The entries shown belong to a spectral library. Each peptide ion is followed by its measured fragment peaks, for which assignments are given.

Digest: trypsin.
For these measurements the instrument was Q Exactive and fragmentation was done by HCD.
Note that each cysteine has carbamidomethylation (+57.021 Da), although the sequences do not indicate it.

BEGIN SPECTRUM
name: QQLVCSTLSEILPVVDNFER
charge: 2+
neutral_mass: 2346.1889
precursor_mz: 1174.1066
{175.119, 67} (y1+)
{239.114, 51} (b2-H2O+)
{240.098, 81} (b2-NH3+)
{257.124, 160} (b2+)
{304.162, 18} (y2+)
{325.187, 54}
{331.106, 20}
{352.198, 75} (b3-H2O+)
{353.181, 235} (b3-NH3+)
{370.209, 179} (b3+)
{424.256, 66}
{451.272, 94} (b4-H2O+)
{452.250, 209} (b4-NH3+)
{469.277, 116} (b4+)
{521.272, 25}
{565.273, 180} (y4+)
{612.281, 131} (b5-NH3+)
{614.328, 64}
{629.308, 40} (b5+)
{680.299, 155} (y5+)
{716.338, 19} (b6+)
{764.340, 57}
{766.383, 20}
{779.369, 113} (y6+)
{782.352, 54}
{791.357, 23}
{799.370, 34} (b7-H2O+)
{817.387, 30} (b7+)
{878.433, 31} (y7+)
{894.457, 23}
{895.434, 115}
{912.461, 43} (b8-H2O+)
{913.452, 48} (b8-NH3+)
{930.473, 44} (b8+)
{958.467, 32} (y8-NH3+)
{975.490, 999} (y8+)
{978.469, 52}
{982.471, 18}
{999.494, 21} (b9-H2O+)
{1000.484, 26} (b9-NH3+)
{1017.504, 19} (b9+)
{1071.555, 18} (y9-NH3+)
{1088.574, 383} (y9+)
{1111.515, 28}
{1128.536, 46} (b10-H2O+)
{1146.545, 34} (b10+)
{1156.594, 34}
{1165.098, 261} (precursor-H2O++)
{1201.659, 178} (y10+)
{1241.620, 37} (b11-H2O+)
{1242.612, 42} (b11-NH3+)
{1259.630, 61} (b11+)
{1330.702, 139} (y11+)
{1354.699, 47} (b12-H2O+)
{1372.717, 40} (b12+)
{1417.733, 361} (y12+)
{1530.817, 133} (y13+)
{1558.766, 19}
{1631.866, 95} (y14+)
{1718.898, 133} (y15+)
{1861.900, 23} (y16-NH3+)
{1878.931, 221} (y16+)
{1978.010, 78} (y17+)
{2091.093, 45} (y18+)
END SPECTRUM
Est. probability: 99%

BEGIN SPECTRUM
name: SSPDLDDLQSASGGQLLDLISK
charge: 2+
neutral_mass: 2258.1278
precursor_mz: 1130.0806
{175.119, 359}
{183.149, 238}
{211.145, 190}
{213.087, 345}
{234.145, 592} (y2+)
{243.110, 283} (internal GGQ)
{270.181, 252}
{299.172, 163} (internal GQL)
{347.229, 313} (y3+)
{360.199, 376}
{390.175, 192}
{405.091, 179}
{428.263, 202}
{441.198, 564} (internal PDLD)
{460.314, 311} (y4+)
{556.225, 430} (internal PDLDD)
{575.340, 352} (y5+)
{635.195, 170}
{669.307, 169} (internal PDLDDL)
{688.428, 198} (y6+)
{695.305, 277}
{713.311, 361}
{758.347, 164}
{773.392, 306}
{797.365, 326}
{808.375, 167}
{822.480, 159}
{825.362, 172} (b8-H2O+)
{826.394, 305}
{843.373, 240} (b8+)
{857.757, 178}
{858.085, 259}
{858.429, 279}
{920.454, 362}
{939.424, 175}
{940.437, 226}
{971.423, 175} (b9+)
{993.458, 160}
{994.453, 229}
{1011.480, 554}
{1019.530, 241}
{1043.043, 614} (y20++)
{1043.562, 769}
{1044.627, 216}
{1107.544, 207}
{1124.567, 311}
{1132.635, 199}
{1144.627, 170}
{1148.570, 244}
{1174.547, 190}
{1201.682, 431} (y12+)
{1219.610, 206}
{1229.611, 229}
{1288.712, 999} (y13+)
{1320.656, 585}
{1371.689, 176}
{1399.757, 247} (y14-NH3+)
{1416.773, 468} (y14+)
{1460.248, 289}
{1476.741, 385}
{1529.858, 206} (y15+)
{1644.878, 234} (y16+)
{1759.906, 247} (y17+)
{1778.811, 407}
END SPECTRUM
Est. probability: 90%

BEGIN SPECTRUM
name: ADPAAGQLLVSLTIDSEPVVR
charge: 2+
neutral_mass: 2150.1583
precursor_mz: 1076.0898
{169.098, 126} (internal PA)
{171.113, 81}
{175.119, 314} (y1+)
{187.144, 91} (internal LT-CO)
{200.139, 82}
{201.124, 82} (internal SL)
{215.140, 79} (internal LT)
{228.134, 88}
{229.118, 80} (internal ID)
{240.134, 135} (internal PAA)
{284.124, 77} (b3+)
{288.204, 115}
{299.171, 85} (internal GQL)
{301.188, 106}
{302.152, 73}
{355.162, 120} (b4+)
{425.213, 162} (internal PAAGQ)
{426.199, 209} (b5+)
{461.246, 83}
{470.310, 263} (y4+)
{483.223, 112} (b6+)
{489.737, 112}
{538.300, 127} (internal PAAGQL)
{611.277, 245} (b7+)
{651.390, 107}
{673.327, 160}
{682.294, 111}
{686.385, 231} (y6+)
{724.362, 472} (b8+)
{750.462, 103}
{766.393, 156}
{799.403, 113}
{801.412, 260} (y7+)
{837.450, 407} (b9+)
{910.449, 75}
{914.497, 193} (y8+)
{936.516, 321} (b10+)
{949.506, 160}
{978.465, 304}
{983.056, 241} (y19++)
{990.552, 79}
{1015.543, 429} (y9+)
{1023.518, 177}
{1062.571, 86}
{1066.548, 77}
{1067.564, 86}
{1071.574, 99}
{1128.631, 219} (y10+)
{1136.614, 78}
{1149.619, 110}
{1150.584, 122}
{1151.571, 75}
{1215.660, 999} (y11+)
{1239.634, 74}
{1268.672, 80}
{1290.807, 155}
{1296.705, 100}
{1314.728, 665} (y12+)
{1354.619, 90}
{1405.652, 99}
{1427.814, 475} (y13+)
{1540.894, 278} (y14+)
{1597.793, 98}
{1725.979, 238} (y16+)
END SPECTRUM
Est. probability: 99%

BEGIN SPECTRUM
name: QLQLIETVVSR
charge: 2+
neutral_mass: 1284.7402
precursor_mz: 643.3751
{96.875, 116}
{101.072, 426} (a1+)
{102.055, 117} (E immonium)
{120.081, 603}
{129.066, 96}
{129.103, 494}
{130.086, 101}
{131.118, 148}
{136.076, 320}
{141.102, 168}
{143.118, 265}
{147.113, 222}
{159.092, 103}
{159.113, 99} (internal VS-CO)
{169.134, 100}
{171.113, 113}
{173.129, 101} (internal TV-CO)
{175.119, 357} (y1+)
{183.149, 225}
{185.165, 578}
{187.108, 93} (internal VS)
{187.144, 101}
{196.145, 169}
{197.129, 317}
{201.124, 244} (internal TV)
{213.160, 406}
{214.155, 518} (a2+)
{215.139, 130}
{224.139, 256} (b2-H2O+)
{225.123, 226} (b2-NH3+)
{228.134, 133}
{235.144, 104}
{242.150, 531} (b2+)
{256.202, 121}
{262.152, 114} (y2+)
{299.172, 95}
{352.198, 165} (b3-H2O+)
{353.182, 882} (b3-NH3+)
{361.220, 124} (y3+)
{370.210, 236} (b3+)
{413.240, 134}
{460.293, 100} (y4+)
{466.268, 270} (b4-NH3+)
{513.801, 111} (y9-H2O++)
{561.336, 289} (y5+)
{586.333, 126}
{593.310, 104}
{625.328, 116}
{634.374, 999} (precursor-H2O++)
{690.378, 952} (y6+)
{800.445, 110}
{803.463, 707} (y7+)
{857.483, 120}
{858.485, 135}
{884.399, 187}
{916.546, 621} (y8+)
{958.538, 127}
{959.529, 131}
{979.552, 110}
{1027.585, 103} (y9-NH3+)
{1043.550, 104}
{1044.605, 538} (y9+)
{1059.579, 128}
{1072.624, 127}
END SPECTRUM
Est. probability: 90%